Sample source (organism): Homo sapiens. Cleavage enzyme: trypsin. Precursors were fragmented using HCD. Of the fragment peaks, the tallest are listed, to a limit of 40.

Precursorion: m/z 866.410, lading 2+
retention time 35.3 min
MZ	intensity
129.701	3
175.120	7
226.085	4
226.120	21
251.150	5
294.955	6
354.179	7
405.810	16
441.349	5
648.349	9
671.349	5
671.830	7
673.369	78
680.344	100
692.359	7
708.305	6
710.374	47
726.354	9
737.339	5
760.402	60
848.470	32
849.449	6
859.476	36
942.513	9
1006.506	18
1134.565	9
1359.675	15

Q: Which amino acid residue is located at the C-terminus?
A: R, that is, arginine.

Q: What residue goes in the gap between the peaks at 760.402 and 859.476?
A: A gap of 99.074 fits valine (V), residue mass 99.068.

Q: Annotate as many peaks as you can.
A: 175.120 [y1+], 673.369 [y6+], 760.402 [y7+], 859.476 [y8+], 1006.506 [y9+], 1134.565 [y10+], 1359.675 [y12+], 680.344 [y12++], 942.513 [y9-CH4SO+], 648.349 [y12-CH4SO++], 671.830 [y12-NH3++], 226.085 [b2-H2O+], 708.305 [b6-H2O+], 226.120 [internal PQ], 354.179 [internal PQQ]

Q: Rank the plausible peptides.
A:
  ENEPQQM[Oxidation]VSPSNSLR (very strong)

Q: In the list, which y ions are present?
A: y1, y6, y7, y8, y9, y10 and y12.

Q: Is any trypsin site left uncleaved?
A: None.

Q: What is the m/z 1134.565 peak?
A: For m/z 1134.565, the assignment is y10+: the last 10 residues (QMVSPSNSLR), charge 1+.